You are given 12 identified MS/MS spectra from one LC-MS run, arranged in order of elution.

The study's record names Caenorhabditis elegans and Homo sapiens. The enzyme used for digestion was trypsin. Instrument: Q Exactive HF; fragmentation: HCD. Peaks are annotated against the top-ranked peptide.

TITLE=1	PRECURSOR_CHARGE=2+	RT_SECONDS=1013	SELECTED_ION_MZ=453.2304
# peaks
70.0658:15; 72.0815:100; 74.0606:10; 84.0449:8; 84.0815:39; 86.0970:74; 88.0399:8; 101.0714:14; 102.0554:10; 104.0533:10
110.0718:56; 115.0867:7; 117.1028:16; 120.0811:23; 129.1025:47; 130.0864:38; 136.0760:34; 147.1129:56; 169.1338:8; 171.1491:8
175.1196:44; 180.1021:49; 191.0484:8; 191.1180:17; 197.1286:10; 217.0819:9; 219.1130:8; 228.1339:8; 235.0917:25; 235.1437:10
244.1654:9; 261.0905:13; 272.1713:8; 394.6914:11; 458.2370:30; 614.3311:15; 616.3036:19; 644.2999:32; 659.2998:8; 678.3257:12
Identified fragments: 175.12: y1 +R; 678.33: y5; 228.13: b2 +VQ; 616.30: b5 +QLM[Oxidation]; 394.69: y6-H2O++; 72.08: imm V; 84.04: imm Q-NH3; 86.10: imm L/I; 88.04: imm D; 101.07: imm Q; 104.05: imm M
Sequence: VQQLM[Oxidation]DR (0.90)
Elemental formula: C36H64N12O13S
Precursor mass error: +2.9 ppm
Backbone bonds with an ion: 3 of 6
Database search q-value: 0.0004
Protein: Charged multivesicular body protein 1b (did-2, Q9TXI3)

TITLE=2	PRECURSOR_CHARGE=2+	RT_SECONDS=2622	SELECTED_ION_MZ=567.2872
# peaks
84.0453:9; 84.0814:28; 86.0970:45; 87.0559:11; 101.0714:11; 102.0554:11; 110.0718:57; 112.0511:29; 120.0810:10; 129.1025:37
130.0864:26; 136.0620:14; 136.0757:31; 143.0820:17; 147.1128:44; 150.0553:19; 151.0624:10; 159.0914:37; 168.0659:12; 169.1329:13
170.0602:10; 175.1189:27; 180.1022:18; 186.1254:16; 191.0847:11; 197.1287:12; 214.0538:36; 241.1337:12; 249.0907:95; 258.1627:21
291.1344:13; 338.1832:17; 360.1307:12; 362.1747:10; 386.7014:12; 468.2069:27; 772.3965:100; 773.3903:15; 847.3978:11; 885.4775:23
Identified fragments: 175.12: y1 +R; 772.40: y7; 386.70: y7++; 885.48: y8 +I; 249.09: b2 +TM[Oxidation]; 362.17: b3 +I; 84.05: imm E-H2O; 86.10: imm L/I; 87.06: imm N; 102.06: imm E
Sequence: TM[Oxidation]IPVSENAR (0.90)
Elemental formula: C46H80N14O17S
Precursor mass error: +4.6 ppm
Backbone bonds with an ion: 3 of 9
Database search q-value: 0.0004
Protein: Mitotic chromosome and X-chromosome-associated protein mix-1 (mix-1, Q09591)

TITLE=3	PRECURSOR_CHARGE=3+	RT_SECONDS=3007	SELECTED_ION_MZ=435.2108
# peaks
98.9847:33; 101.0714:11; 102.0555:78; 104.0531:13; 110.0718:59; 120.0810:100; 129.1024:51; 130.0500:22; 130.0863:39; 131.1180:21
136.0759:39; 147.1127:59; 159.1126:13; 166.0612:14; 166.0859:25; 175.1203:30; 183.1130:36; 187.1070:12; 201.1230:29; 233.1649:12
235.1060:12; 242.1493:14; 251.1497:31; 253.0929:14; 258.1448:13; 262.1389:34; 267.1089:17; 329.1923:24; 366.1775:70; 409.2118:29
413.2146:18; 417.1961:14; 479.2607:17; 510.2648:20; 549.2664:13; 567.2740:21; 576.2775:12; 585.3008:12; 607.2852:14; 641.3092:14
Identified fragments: 147.11: y1 +K; 262.14: y2 +D; 409.21: y3 +F; 567.27: y5 +GT; 251.15: b2 +IH; 366.18: b3 +D; 479.26: b4 +I; 129.10: y1-H2O; 130.09: y1-NH3; 549.27: y5-H2O; 253.09: int. HD; 102.06: imm E; 110.07: imm H; 120.08: imm F
Sequence: IHDIEEGTFDK (0.99)
Elemental formula: C57H86N14O21
Precursor mass error: +1.1 ppm
Backbone bonds with an ion: 7 of 10
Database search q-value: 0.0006
Protein: Leucine-rich repeat-containing protein egg-6 (egg-6, P90920)

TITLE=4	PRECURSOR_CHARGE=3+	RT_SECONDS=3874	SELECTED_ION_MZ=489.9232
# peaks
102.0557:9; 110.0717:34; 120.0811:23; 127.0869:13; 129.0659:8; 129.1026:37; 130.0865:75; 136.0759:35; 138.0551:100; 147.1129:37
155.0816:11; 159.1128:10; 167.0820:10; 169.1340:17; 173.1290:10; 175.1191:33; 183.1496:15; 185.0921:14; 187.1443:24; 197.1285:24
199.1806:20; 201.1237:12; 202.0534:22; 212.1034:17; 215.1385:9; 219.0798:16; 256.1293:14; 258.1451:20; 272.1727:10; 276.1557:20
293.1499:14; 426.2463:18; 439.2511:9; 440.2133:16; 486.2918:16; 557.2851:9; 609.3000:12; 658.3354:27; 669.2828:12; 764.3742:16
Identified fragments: 147.11: y1 +K; 276.16: y2 +E; 486.29: y4 +PI; 219.08: b2 +AM[Oxidation]; 129.10: y1-H2O; 130.09: y1-NH3; 258.15: y2-H2O; 155.08: b2-CH4SO; 102.06: imm E; 110.07: imm H
Sequence: AM[Oxidation]PSLTHVEPIEK (0.90)
Elemental formula: C64H106N16O21S
Precursor mass error: +2.6 ppm
Backbone bonds with an ion: 4 of 12
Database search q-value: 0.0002
Protein: Isoform b of Beta-lactamase-like protein 2 homolog (Y53F4B.39, Q95Q18-2)

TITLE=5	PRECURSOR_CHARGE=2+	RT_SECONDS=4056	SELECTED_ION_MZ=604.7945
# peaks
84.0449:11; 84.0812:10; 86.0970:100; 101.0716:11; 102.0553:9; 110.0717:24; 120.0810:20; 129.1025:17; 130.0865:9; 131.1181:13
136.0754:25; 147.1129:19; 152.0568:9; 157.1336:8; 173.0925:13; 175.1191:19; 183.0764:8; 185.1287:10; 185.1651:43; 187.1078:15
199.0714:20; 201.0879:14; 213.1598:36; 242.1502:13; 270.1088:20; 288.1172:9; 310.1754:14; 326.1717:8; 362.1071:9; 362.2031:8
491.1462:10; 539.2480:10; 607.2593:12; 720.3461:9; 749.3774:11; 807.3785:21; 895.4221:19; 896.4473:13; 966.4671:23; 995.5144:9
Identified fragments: 147.11: y1 +K; 310.18: y2 +Y; 539.25: y4 +ND; 895.42: y7 +NEL; 201.09: b2 +EA; 129.10: y1-H2O; 130.09: y1-NH3; 183.08: b2-H2O; 102.06: a1; 173.09: a2; 84.04: imm E-H2O; 84.08: imm K-NH3; 86.10: imm L/I; 136.08: imm Y
Sequence: EALNELNDYK (0.99)
Elemental formula: C52H81N13O20
Precursor mass error: +2.0 ppm
Backbone bonds with an ion: 5 of 9
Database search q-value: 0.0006
Protein: DNA mismatch repair protein (msh-6, Q9N3T8)

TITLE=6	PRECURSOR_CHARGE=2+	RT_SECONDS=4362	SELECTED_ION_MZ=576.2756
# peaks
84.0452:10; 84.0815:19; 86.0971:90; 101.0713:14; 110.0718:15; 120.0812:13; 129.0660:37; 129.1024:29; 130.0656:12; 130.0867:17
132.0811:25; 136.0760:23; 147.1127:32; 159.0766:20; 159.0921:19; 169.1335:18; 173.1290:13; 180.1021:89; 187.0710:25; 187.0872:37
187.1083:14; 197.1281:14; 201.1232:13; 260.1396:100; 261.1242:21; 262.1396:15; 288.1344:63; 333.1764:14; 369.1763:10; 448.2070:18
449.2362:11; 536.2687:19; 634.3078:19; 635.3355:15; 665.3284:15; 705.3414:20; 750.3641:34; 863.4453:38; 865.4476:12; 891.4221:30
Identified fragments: 147.11: y1 +K; 262.14: y2 +D; 333.18: y3 +A; 448.21: y4 +D; 634.31: y6 +SV; 705.34: y7 +A; 891.42: y8 +W; 261.12: b2 +IM[Oxidation]; 129.10: y1-H2O; 130.09: y1-NH3; 197.13: b2-CH4SO; 84.08: imm K-NH3; 86.10: imm L/I; 159.09: imm W
Sequence: IM[Oxidation]WASVDADK (0.99)
Elemental formula: C50H78N12O17S
Precursor mass error: +3.3 ppm
Backbone bonds with an ion: 7 of 9
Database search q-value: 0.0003
Protein: Thioredoxin domain-containing protein (erp-44.1, Q304D5)
Probably mixed in: TWIDVSGSSAK, 2+, precursor 575.79. Ions: 288.13: b2; 449.24: y5; 536.27: y6; 635.34: y7; 750.36: y8; 863.45: y9

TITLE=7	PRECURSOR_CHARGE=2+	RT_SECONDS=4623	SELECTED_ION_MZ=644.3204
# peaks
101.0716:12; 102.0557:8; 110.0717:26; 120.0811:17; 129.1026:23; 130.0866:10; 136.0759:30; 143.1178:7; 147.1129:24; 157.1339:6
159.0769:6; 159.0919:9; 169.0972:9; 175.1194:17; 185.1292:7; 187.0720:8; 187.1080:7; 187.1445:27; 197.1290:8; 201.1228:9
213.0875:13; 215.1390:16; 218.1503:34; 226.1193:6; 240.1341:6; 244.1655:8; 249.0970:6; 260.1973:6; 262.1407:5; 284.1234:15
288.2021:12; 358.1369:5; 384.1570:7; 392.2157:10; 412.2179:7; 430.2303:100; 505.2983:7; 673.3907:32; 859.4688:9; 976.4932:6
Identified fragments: 147.11: y1 +K; 392.22: y4 +GST; 505.30: y5 +I; 673.39: y7 +PA; 859.47: y8 +W; 187.07: b2 +AD; 358.14: b4 +GN; 129.10: y1-H2O; 130.09: y1-NH3; 159.08: a2; 159.09: imm W
Sequence: ADGNAWPAIGSTK (0.99)
Elemental formula: C56H86N16O19
Precursor mass error: +0.6 ppm
Backbone bonds with an ion: 7 of 12
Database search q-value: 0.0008
Protein: Dihydropyrimidine dehydrogenase [NADP(+)] (dpyd-1, Q18164)

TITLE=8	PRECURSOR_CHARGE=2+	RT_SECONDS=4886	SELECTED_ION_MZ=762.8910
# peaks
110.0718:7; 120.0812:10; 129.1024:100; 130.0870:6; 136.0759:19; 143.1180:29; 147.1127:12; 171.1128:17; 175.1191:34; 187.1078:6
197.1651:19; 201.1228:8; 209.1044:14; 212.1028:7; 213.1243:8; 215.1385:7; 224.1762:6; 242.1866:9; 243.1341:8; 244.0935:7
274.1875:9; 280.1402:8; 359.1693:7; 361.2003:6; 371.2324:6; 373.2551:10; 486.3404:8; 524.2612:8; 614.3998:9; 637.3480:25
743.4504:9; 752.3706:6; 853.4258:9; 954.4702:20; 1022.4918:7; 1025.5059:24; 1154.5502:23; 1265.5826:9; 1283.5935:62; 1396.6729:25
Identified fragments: 175.12: y1 +R; 361.20: y2 +W; 524.26: y3 +Y; 637.35: y4 +I; 752.37: y5 +D; 853.43: y6 +T; 954.47: y7 +T; 1025.51: y8 +A; 1154.55: y9 +E; 1283.59: y10 +E; 1396.67: y11 +I; 242.19: b2 +KI; 371.23: b3 +E; 1265.58: y10-H2O; 224.18: b2-H2O; 215.14: int. IE-CO; 243.13: int. IE; 136.08: imm Y
Sequence: KIEEATTDIYWR (0.99)
Elemental formula: C69H105N17O22
Precursor mass error: +3.6 ppm
Backbone bonds with an ion: 11 of 11
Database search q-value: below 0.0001
Protein: Aminopeptidase-like protein AC3.5 (AC3.5, Q17405)

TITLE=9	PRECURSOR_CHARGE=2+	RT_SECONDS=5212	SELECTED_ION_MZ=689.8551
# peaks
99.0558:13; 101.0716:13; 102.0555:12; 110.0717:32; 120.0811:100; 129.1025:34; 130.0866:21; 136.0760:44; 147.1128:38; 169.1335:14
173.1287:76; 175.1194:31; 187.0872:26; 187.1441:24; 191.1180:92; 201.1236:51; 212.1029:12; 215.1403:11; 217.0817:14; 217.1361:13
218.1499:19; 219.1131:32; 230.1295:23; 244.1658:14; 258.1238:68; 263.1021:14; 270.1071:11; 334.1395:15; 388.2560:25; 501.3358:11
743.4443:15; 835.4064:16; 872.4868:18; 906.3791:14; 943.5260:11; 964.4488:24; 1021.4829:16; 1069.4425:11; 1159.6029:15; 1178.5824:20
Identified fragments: 175.12: y1 +R; 835.41: y7; 964.45: y8 +E; 1178.58: y10 +TL; 201.12: b2 +TV; 173.13: a2; 102.06: imm E; 120.08: imm F
Sequence: TVTLENGENFVR (0.90)
Elemental formula: C59H95N17O21
Precursor mass error: +4.9 ppm
Backbone bonds with an ion: 4 of 11
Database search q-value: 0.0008
Protein: Nucleoside-diphosphatase mig-23 (mig-23, Q21815)

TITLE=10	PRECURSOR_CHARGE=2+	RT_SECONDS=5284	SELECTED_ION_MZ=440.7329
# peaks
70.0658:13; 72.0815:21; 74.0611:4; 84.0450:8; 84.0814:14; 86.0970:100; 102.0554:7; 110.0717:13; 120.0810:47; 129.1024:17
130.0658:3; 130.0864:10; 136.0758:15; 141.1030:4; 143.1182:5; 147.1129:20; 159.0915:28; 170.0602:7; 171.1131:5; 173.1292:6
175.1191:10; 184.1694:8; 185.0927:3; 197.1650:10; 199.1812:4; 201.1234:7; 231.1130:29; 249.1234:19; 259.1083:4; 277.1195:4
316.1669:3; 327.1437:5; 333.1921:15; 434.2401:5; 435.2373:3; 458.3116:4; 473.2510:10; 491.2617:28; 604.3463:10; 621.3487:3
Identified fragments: 147.11: y1 +K; 333.19: y2 +W; 434.24: y3 +T; 491.26: y4 +G; 604.35: y5 +L; 277.12: b2 +EF; 129.10: y1-H2O; 130.09: y1-NH3; 316.17: y2-NH3; 473.25: y4-H2O; 259.11: b2-H2O; 102.06: a1; 249.12: a2; 143.12: int. LG-CO; 171.11: int. LG; 74.06: imm T; 84.05: imm E-H2O; 84.08: imm K-NH3; 86.10: imm L/I; 120.08: imm F; 159.09: imm W
Sequence: EFLGTWK (0.99)
Elemental formula: C43H61N9O11
Precursor mass error: +2.5 ppm
Backbone bonds with an ion: 5 of 6
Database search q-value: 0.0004
Protein: Reticulon-4-interacting protein 1, mitochondrial (rad-8, Q4W4Z2)

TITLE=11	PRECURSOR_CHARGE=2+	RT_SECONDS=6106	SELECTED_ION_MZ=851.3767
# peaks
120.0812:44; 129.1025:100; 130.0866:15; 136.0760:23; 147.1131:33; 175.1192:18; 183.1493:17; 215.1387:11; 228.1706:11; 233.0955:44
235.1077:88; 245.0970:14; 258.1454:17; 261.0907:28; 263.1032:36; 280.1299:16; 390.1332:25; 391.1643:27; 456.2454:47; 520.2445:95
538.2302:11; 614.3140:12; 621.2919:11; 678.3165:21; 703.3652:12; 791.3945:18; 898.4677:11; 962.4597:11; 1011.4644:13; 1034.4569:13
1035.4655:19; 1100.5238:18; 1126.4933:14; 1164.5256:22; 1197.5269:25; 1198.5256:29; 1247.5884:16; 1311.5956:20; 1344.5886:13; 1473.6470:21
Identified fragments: 147.11: y1 +K; 520.24: y4 +PM[Oxidation]E; 621.29: y5 +T; 678.32: y6 +G; 791.39: y7 +L; 962.46: y9 +GN; 1164.53: y11 +SD; 1311.60: y12 +F; 263.10: b2 +DF; 391.16: b3 +Q; 538.23: b4 +F; 129.10: y1-H2O; 130.09: y1-NH3; 258.15: y2-H2O; 456.25: y4-CH4SO; 614.31: y6-CH4SO; 898.47: y9-CH4SO; 1100.52: y11-CH4SO; 1247.59: y12-CH4SO; 245.10: b2-H2O; 235.11: a2; 120.08: imm F
Sequence: DFQFSDGNLGTPM[Oxidation]EK (0.99)
Elemental formula: C73H108N18O27S
Precursor mass error: +2.1 ppm
Backbone bonds with an ion: 9 of 14
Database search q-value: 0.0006
Protein: SKN-1 Dependent Zygotic transcript (sdz-27, Q93932)

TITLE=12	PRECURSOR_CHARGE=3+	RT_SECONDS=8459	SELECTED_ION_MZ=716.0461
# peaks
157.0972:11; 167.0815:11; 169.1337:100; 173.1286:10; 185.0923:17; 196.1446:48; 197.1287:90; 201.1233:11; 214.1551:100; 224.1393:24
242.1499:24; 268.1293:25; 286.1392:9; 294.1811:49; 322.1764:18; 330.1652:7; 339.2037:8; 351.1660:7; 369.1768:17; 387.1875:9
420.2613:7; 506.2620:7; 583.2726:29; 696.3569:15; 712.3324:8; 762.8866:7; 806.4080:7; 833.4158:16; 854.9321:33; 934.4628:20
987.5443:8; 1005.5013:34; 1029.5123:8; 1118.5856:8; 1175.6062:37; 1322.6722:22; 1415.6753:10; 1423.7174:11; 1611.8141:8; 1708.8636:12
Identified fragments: 294.18: y2 +FK; 583.27: y5 +SSD; 696.36: y6 +I; 833.42: y7 +H; 934.46: y8 +T; 1005.50: y9 +A; 1118.59: y10 +I; 1175.61: y11 +G; 1322.67: y12 +F; 1423.72: y13 +T; 762.89: y14++ +T; 1611.81: y15 +S; 806.41: y15++; 1708.86: y16 +P; 854.93: y16++; 242.15: b2 +QL; 339.20: b3 +P; 224.14: b2-H2O; 322.18: b3-NH3; 420.26: b4-H2O; 214.16: a2; 157.10: int. PS-CO; 167.08: int. PS-H2O; 169.13: int. PV-CO; 173.13: int. IS-CO; 185.09: int. PS; 197.13: int. PV; 201.12: int. IS; 268.13: int. PST-H2O; 286.14: int. PST; 387.19: int. PSTT
Sequence: QLPVPSTTFGIATHISSDFK (0.99)
Elemental formula: C98H152N24O30
Precursor mass error: +2.7 ppm
Backbone bonds with an ion: 15 of 19
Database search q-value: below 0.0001